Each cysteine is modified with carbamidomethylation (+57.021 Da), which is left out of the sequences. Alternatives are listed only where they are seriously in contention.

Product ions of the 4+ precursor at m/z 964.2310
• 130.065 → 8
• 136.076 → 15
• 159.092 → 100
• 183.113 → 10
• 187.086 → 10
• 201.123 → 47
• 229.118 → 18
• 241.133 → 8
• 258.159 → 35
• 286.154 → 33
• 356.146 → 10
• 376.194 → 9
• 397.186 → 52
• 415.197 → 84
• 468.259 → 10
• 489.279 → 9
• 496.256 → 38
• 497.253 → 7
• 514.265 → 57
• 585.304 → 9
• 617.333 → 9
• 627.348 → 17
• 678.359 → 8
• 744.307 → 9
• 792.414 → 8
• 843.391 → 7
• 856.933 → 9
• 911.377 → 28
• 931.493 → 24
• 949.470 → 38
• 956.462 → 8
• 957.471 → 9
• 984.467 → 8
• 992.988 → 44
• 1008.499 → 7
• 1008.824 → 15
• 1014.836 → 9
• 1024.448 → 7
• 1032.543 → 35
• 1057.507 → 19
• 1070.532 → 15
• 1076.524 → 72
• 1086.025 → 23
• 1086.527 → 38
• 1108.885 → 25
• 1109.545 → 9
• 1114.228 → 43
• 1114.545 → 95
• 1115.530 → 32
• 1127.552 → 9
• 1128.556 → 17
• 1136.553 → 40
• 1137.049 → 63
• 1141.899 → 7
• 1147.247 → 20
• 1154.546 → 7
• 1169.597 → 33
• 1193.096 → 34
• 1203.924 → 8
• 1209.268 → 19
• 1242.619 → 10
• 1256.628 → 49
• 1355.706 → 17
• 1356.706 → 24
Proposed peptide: EVWVIGEQGEDKVLTWSGQEEVVSHTSQVQLSNR
Certainty: high, 99%
Modifications: none
Monoisotopic mass: 3852.8919 Da
Mass error: +0.8 ppm
Share of listed intensity explained: 76%
Organism: Homo sapiens
Neutral mass: 3852.895 Da
What each peak is: [(159.092, "imm W"), (415.197, "b3"), (1076.524, "y29+++"), (1137.049, "y20++ M+1"), (514.265, "b4"), (397.186, "b3-H2O"), (1256.628, "y11"), (201.123, "a2"), (992.988, "y18++"), (1114.228, "y30+++"), (1136.553, "y20++"), (1086.527, "y19++ M+1"), (949.470, "y17++"), (496.256, "b4-H2O"), (1032.543, "y9"), (258.159, "int(VW-CO)"), (1193.096, "y21++"), (1169.597, "y10"), (286.154, "int(VW)"), (931.493, "y8"), (1356.706, "y12 M+1"), (1086.025, "y19++"), (1147.247, "y31+++"), (1209.268, "y32+++"), (1057.507, "y28+++"), (229.118, "b2"), (1355.706, "y12"), (627.348, "b5"), (1242.619, "y22++"), (617.333, "y5"), (376.194, "y3"), (1109.545, "b10-H2O"), (489.279, "y4"), (1127.552, "b10"), (856.933, "y15++"), (585.304, "y10++"), (984.467, "y18-NH3++"), (678.359, "y12++"), (792.414, "y14++")]

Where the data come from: The sample is from Homo sapiens. Enzyme: trypsin. The peptide ions were fragmented by HCD.